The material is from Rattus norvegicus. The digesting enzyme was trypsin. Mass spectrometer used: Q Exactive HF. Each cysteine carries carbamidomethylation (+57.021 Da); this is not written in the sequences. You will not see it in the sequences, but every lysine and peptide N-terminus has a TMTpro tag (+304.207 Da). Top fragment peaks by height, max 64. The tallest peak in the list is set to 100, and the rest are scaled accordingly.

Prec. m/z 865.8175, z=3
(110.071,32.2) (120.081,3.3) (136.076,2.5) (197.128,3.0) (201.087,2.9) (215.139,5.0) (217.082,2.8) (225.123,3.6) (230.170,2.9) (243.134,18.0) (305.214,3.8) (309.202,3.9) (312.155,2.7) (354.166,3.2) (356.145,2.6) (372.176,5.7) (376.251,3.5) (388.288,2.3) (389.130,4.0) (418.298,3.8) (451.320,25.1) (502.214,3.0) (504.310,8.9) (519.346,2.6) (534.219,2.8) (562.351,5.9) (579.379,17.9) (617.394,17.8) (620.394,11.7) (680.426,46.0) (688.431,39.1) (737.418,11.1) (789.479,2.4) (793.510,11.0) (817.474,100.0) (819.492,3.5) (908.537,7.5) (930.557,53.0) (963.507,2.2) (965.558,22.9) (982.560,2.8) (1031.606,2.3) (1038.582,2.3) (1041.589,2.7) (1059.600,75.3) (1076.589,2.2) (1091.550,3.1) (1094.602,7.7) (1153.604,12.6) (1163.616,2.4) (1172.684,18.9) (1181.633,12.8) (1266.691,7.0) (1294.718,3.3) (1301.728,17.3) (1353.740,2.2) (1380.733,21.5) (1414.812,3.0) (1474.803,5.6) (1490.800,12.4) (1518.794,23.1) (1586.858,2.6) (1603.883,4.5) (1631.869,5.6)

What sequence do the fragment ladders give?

Precursor neutral mass is 2594.431 Da (m/z 865.8175, charge state 3+).

For the y series, read from the C-terminus and start from water plus a proton (19.018):
y1 451.320: +432.302 = K(+304.21)
y2 579.379: +128.059 = Q
y3 680.426: +101.047 = T
y4 793.510: +113.084 = L/I
y5 908.537: +115.027 = D
y6 965.558: +57.021 = G
y7 1094.602: +129.044 = E
y8 1181.633: +87.031 = S
y9 1294.718: +113.085 = L/I
What is left from the last y ion to MH+: 1300.72 = a gap of unknown composition

b ions in order from the N-terminus, measured from a proton (1.007):
b1 376.251: +375.244 = A with the terminal +304.21
b2 504.310: +128.059 = Q
b3 617.394: +113.084 = L/I
b4 688.431: +71.037 = A
b5 817.474: +129.043 = E
b6 930.557: +113.083 = L/I
b7 1059.600: +129.043 = E
b8 1172.684: +113.084 = L/I
b9 1301.728: +129.044 = E
b10 1414.812: +113.084 = L/I

The matching peptide is AQLAELELELSEGDITQK; 2594.430 Da is its calculated mass. Note that the steps do not separate L from I.

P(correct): 0.99
Annotated peaks:
451.320	y1+
579.379	y2+
680.426	y3+
793.510	y4+
908.537	y5+
965.558	y6+
1094.602	y7+
1181.633	y8+
1294.718	y9+
376.251	b1+
504.310	b2+
617.394	b3+
688.431	b4+
817.474	b5+
930.557	b6+
1059.600	b7+
1172.684	b8+
1301.728	b9+
1414.812	b10+
562.351	y2-NH3+
1076.589	y7-H2O+
1163.616	y8-H2O+
1041.589	b7-H2O+
789.479	a5+
1031.606	a7+
197.128	internal IT-H2O
201.087	internal AE
215.139	internal IT
217.082	internal SE
225.123	internal EL-H2O
243.134	internal EL
354.166	internal ELE-H2O
372.176	internal ELE
389.130	internal SEGD
305.214	tag ion